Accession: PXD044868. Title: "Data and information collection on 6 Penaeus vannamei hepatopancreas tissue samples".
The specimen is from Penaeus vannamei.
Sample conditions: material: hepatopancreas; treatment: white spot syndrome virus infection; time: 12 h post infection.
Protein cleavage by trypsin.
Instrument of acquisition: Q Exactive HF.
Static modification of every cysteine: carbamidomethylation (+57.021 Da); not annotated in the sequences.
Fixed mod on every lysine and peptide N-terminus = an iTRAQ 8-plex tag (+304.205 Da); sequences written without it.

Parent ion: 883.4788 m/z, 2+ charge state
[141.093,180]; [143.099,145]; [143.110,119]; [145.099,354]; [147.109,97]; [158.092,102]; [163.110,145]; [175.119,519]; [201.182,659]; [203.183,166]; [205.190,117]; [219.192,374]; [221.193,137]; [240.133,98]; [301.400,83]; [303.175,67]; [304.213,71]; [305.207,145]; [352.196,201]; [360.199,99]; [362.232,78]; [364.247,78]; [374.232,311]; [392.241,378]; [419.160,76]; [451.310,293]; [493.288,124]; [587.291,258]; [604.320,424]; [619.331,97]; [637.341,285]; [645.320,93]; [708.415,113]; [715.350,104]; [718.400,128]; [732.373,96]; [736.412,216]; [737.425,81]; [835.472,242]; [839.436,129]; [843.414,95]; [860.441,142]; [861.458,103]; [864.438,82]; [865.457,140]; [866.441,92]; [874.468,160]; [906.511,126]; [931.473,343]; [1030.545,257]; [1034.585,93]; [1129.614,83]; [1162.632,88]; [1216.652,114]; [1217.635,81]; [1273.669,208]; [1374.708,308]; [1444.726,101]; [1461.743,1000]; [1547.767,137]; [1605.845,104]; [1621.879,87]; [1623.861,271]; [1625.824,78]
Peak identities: 175.119 y1; 303.175 y3; 360.199 y4; 604.320 y6; 732.373 y7; 860.441 y8; 931.473 y9; 1030.545 y10; 1129.614 y11; 1216.652 y12; 1273.669 y13; 1374.708 y14; 392.241 b1; 493.288 b2; 637.341 b4; 736.412 b5; 835.472 b6; 906.511 b7; 1034.585 b8; 1162.632 b9; 158.092 y1-NH3; 587.291 y6-NH3; 715.350 y7-NH3; 843.414 y8-NH3; 619.331 b4-H2O; 718.400 b5-H2O; 364.247 a1; 708.415 a5; 874.468 precursor-H2O++
Assignment: STGSVVAQQPFGGAR
Probability correct: 99%
Mods: only the fixed ones; Molecular formula: C69[13C]7H124N23[15N]O24; Calculated monoisotopic mass: 1764.9426 Da; Precursor error: +0.3 ppm; Intensity explained: 45%; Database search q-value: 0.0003; Measured neutral mass: 1764.943 Da